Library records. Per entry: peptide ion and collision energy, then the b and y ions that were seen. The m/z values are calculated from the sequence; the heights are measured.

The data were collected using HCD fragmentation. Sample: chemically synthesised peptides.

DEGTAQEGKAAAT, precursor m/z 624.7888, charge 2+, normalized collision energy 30
120.07;53 <y1>
191.10;58 <y2>
245.08;100 <b2>
302.10;55 <b3>
403.15;56 <b4>
474.18;15 <b5>
494.22;31 <b10^2>
518.29;51 <y6>
602.24;12 <b6>
647.34;60 <y7>
775.39;36 <y8>
846.43;55 <y9>
987.44;22 <b10>
1004.50;30 <y11>
1058.47;36 <b11>
1129.51;13 <b12>

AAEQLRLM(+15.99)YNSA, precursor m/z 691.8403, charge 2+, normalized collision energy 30
143.08;67 <b2>
177.09;54 <y2>
272.12;28 <b3>
291.13;18 <y3>
400.18;25 <b4>
454.19;10 <y4>
465.25;27 <b8^2>
513.27;12 <b5>
603.80;16 <b10^2>
647.32;29 <b11^2>
669.37;54 <b6>
714.31;8 <y6>
782.45;33 <b7>
870.41;37 <y7>
929.49;100 <b8>
983.50;22 <y8>
1092.55;37 <b9>
1111.56;24 <y9>
1206.59;31 <b10>
1240.60;10 <y10>

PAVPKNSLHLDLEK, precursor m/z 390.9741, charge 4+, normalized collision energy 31
147.11;40 <y1>
169.10;100 <b2>
247.16;5 <b5^2>
268.17;64 <b3>
276.16;17 <y2>
309.18;4 <y5^2>
315.52;5 <b9^3>
365.22;16 <b4>
377.71;24 <y6^2>
389.24;29 <y3>
391.55;21 <b11^3>
431.91;45 <y11^3>
434.25;10 <y7^2>
464.93;3 <y12^3>
472.77;9 <b9^2>
477.77;13 <y8^2>
504.27;36 <y4>
534.79;22 <y9^2>
586.82;19 <b11^2>
598.84;15 <y10^2>
617.35;38 <y5>
647.36;27 <y11^2>
694.39;3 <b7>
754.41;27 <y6>
807.47;3 <b8>
867.49;6 <y7>
954.53;10 <y8>
1068.57;10 <y9>

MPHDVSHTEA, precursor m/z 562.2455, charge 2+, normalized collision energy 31
219.10;2 <y2>
229.10;4 <b2>
320.15;6 <y3>
366.16;6 <b3>
402.68;9 <b7^2>
448.20;100 <y8^2>
453.20;10 <b8^2>
457.20;4 <y4>
481.19;1 <b4>
496.73;31 <y9^2>
517.72;8 <b9^2>
544.24;8 <y5>
580.25;2 <b5>
643.30;4 <y6>
667.29;2 <b6>
758.33;12 <y7>
804.35;4 <b7>
895.39;14 <y8>
905.39;2 <b8>
992.44;6 <y9>

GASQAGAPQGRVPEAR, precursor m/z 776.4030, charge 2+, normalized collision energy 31
129.07;2 <b2>
175.12;17 <y1>
246.16;100 <y2>
344.16;3 <b4>
415.19;4 <b5>
472.25;19 <y4>
505.28;6 <y9^2>
543.25;7 <b7>
569.31;4 <y11^2>
571.32;6 <y5>
604.83;4 <y12^2>
712.37;6 <y14^2>
981.49;7 <b11>
1080.55;14 <b12>
1306.65;66 <b14>
1377.69;12 <b15>

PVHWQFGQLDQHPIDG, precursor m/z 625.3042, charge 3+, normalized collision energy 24
191.07;47 <y2>
197.13;37 <b2>
304.15;9 <y3>
324.67;33 <b5^2>
334.19;16 <b3>
391.18;7 <y7^2>
398.20;30 <b6^2>
401.20;44 <y4>
426.71;40 <b7^2>
447.72;26 <y8^2>
490.74;98 <b8^2>
511.75;14 <y9^2>
520.27;14 <b4>
538.26;23 <y5>
540.26;9 <y10^2>
547.28;33 <b9^2>
604.80;26 <b10^2>
613.79;7 <y11^2>
648.33;63 <b5>
666.32;19 <y6>
737.35;12 <b12^2>
781.35;100 <y7>
795.39;28 <b6>
842.42;40 <b14^2>
852.42;35 <b7>
894.43;91 <y8>
980.47;56 <b8>
1022.49;23 <y9>
1079.51;23 <y10>